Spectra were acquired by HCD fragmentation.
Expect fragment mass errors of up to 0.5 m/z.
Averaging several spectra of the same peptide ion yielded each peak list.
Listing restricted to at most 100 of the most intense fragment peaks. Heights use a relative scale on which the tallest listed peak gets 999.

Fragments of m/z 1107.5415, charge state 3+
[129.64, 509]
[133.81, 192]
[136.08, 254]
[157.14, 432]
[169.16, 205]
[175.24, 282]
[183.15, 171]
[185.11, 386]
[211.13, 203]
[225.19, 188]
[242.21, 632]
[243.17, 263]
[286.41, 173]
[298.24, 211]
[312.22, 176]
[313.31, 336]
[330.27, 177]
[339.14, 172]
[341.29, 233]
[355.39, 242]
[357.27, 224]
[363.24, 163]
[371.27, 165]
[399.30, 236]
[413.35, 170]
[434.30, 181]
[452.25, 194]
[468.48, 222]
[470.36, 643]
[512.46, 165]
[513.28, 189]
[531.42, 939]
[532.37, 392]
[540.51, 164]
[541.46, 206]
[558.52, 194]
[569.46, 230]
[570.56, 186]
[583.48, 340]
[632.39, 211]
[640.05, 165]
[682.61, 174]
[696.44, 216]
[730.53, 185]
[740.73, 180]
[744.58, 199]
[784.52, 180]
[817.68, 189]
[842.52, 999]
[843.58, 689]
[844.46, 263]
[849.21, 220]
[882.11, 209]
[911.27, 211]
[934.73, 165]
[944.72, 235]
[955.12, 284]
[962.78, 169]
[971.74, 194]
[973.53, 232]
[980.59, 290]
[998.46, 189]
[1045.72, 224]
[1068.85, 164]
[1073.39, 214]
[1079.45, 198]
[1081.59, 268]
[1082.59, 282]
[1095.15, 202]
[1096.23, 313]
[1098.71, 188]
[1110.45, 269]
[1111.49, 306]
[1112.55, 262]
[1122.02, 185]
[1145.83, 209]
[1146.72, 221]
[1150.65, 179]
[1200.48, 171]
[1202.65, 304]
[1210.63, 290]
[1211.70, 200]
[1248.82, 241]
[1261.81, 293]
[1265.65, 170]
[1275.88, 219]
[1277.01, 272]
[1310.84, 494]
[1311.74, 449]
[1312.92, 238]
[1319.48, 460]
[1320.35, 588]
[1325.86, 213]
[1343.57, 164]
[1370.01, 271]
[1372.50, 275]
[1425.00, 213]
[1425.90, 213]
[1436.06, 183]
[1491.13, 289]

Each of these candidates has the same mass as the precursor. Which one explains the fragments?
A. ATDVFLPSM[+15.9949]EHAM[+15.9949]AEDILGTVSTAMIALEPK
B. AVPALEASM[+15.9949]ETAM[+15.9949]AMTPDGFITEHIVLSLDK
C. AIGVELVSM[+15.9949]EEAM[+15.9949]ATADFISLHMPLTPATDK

Choice C, AIGVELVSM[+15.9949]EEAM[+15.9949]ATADFISLHMPLTPATDK.

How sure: 99%
Peaks accounted for: 157.14 = a2 | 185.11 = b2 | 242.21 = b3 | 313.31 = a4 | 341.29 = b4 | 363.24 = y3 | 434.30 = y4 | 470.36 = b5 | 531.42 = y5 | 532.37 = y5 isotope | 583.48 = b6 | 632.39 = y6 | 682.61 = b7 | 842.52 = y8 | 973.53 = y9 | 1045.72 = b10 | 1277.01 = y23²⁺ | 1310.84 = y12 | 1311.74 = y12 isotope | 1320.35 = y24²⁺ | 1370.01 = y25²⁺ | 1491.13 = y27²⁺